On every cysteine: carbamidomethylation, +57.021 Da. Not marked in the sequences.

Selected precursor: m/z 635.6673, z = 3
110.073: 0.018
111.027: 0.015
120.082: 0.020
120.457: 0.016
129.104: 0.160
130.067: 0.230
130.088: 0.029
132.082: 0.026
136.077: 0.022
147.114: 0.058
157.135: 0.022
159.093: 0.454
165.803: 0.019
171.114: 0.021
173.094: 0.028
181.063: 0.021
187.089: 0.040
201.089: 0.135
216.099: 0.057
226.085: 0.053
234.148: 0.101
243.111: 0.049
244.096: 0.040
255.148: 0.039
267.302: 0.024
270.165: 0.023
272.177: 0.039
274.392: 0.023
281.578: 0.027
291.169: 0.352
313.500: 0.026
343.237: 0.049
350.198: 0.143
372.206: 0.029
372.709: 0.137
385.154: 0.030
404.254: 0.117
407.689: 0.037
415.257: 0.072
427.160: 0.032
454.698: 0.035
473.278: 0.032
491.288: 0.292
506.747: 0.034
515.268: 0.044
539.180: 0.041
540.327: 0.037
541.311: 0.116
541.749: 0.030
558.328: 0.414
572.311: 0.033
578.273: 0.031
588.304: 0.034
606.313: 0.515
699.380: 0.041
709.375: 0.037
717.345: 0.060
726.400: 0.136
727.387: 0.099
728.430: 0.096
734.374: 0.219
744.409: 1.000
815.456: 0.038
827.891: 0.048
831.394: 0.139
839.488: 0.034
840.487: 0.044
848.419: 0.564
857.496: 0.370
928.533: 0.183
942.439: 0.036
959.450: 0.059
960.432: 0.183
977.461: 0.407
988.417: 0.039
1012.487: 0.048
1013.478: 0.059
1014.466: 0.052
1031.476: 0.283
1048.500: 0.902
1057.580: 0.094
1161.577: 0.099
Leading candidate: KTLSQWIAENQDSLGSK [very high]
PTMs: none | Chemical formula: C82H133N23O29 | Calculated monoisotopic mass: 1903.9640 Da | Cleavages seen: 13 of 16 | Observed mass: 1903.980 Da | Order not shown by the fragments: K1-L3, S4-Q5
Fragment matches: 129.10 y1-H2O, 130.09 y1-NH3, 147.11 y1, 159.09 immonium W, 171.11 internal LG, 173.09 internal AE-CO, 201.09 internal AE, 216.10 internal SQ, 226.09 internal EN-H2O, 234.15 y2, 243.11 internal NQ, 244.10 internal EN, 291.17 y3, 343.24 b3, 372.71 b6++, 404.25 y4, 473.28 y5-H2O, 491.29 y5, 515.27 internal LSQW, 558.33 b5, 588.30 y6-H2O, 606.31 y6, 717.35 y7-NH3, 726.40 b6-H2O, 727.39 b6-NH3, 734.37 y7, 744.41 b6, 831.39 y8-NH3, 839.49 b7-H2O, 848.42 y8, 857.50 b7, 928.53 b8, 959.45 y9-H2O, 960.43 y9-NH3, 977.46 y9, 1031.48 y10-NH3, 1048.50 y10, 1057.58 b9, 1161.58 y11

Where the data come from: Biological source: Homo sapiens. Method used for fragmentation: HCD.